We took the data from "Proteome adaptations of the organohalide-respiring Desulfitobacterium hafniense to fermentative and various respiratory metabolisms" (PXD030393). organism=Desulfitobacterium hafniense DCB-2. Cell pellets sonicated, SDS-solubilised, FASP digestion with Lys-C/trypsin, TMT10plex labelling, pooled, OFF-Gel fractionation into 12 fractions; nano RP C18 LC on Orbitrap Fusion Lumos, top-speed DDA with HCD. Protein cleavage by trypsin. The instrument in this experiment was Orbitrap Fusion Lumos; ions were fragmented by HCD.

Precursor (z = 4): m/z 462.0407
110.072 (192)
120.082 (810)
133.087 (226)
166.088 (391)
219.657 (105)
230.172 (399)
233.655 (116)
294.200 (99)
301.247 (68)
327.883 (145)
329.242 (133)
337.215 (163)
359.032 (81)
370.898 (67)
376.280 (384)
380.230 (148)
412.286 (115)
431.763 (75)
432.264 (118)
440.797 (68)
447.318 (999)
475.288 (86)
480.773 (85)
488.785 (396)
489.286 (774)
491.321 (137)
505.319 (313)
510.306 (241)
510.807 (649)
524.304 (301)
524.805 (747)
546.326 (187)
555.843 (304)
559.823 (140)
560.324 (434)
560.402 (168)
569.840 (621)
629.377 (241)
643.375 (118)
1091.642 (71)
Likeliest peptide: [TMT6plex]-VHK[TMT6plex]GEEFIAK[TMT6plex]
Reliability: 99%
Mods: a TMT 6/10/11-plex tag on the N-terminus, a TMT 6/10/11-plex tag on K3 and a TMT 6/10/11-plex tag on K10
Monoisotopic mass: 1844.1129 Da
Explained intensity: 45%
Organism: Desulfitobacterium hafniense
Precursor neutral mass: 1844.134 Da
Order not shown by the fragments: none
Ions assigned:
- H immonium, 110.072
- F immonium, 120.082
- intact tag, 230.172
- b2^2, 233.655
- b4^3, 294.200
- a1, 301.247
- b1, 329.242
- b5^3, 337.215
- y1, 376.280
- b6^3, 380.230
- b3^2, 412.286
- b4^2, 440.797
- y2, 447.318
- b5^2, 505.319
- y3, 560.402
- b6^2, 569.840
- b7^2, 643.375